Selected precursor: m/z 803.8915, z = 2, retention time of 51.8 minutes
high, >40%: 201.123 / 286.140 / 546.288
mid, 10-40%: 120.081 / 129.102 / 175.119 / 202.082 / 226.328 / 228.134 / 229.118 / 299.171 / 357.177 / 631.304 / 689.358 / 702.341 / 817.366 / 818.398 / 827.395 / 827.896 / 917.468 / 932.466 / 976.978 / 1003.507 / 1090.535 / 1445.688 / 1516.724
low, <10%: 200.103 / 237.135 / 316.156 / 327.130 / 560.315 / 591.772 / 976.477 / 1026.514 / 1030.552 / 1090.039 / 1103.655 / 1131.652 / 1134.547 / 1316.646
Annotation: y6 546.288, y10 932.466, y11 1003.507, y12 1134.547, b2 202.082, y1-H2O 129.102
Candidate: SNLSAMAGSEIPGGSTK - 90%
Mods: none
Molecular formula: C65H111N19O26S
Theoretical neutral mass: 1605.7668 Da
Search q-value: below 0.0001
Neutral mass: 1605.768 Da
Likely also present: DLGAVAQVHAENGDIVEEEQKR, charge 3, m/z 803.07; its peaks: y1 175.119, b2 229.118, b3 286.140, b4 357.177, y4 560.315, y5 689.358, y6 818.398, y7 917.468, y8 1030.552, y11 1316.646, y12 1445.688, y13 1516.724

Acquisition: The analysed material came from Rattus norvegicus. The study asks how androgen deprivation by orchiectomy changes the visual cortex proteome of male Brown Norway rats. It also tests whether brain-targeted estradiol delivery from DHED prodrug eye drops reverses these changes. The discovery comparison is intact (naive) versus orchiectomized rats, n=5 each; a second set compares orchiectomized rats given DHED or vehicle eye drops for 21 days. Recorded for this sample: strain: Brown Norway; material: visual cortex; treatment: orchiectomy. Cleavage enzyme: trypsin. Which instrument? Orbitrap Exploris 480.